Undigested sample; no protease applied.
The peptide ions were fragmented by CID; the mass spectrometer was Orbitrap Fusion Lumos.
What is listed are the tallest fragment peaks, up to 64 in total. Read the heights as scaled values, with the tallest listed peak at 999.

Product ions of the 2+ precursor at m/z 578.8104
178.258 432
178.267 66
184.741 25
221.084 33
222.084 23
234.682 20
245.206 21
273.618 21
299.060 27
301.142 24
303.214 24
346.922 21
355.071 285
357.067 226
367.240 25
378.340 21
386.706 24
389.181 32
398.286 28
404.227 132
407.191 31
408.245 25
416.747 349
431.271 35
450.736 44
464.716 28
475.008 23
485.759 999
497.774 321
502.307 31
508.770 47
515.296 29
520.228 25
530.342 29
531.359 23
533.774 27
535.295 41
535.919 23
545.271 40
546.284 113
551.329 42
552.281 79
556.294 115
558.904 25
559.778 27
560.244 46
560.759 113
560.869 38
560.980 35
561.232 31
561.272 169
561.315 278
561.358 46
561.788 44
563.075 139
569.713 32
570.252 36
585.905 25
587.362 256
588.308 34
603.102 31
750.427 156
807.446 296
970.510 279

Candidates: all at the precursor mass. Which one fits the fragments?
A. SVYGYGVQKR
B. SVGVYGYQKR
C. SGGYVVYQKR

The answer is A, SVYGYGVQKR.

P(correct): 0.99
Explained peaks: y2 303.214 | b4-18 389.181 | y7^2 404.227 | b4 407.191 | y3 431.271 | y8^2 485.759 | y4 530.342 | y9^2 535.295 | b5 570.252 | y5 587.362 | y6 750.427 | y7 807.446 | y8 970.510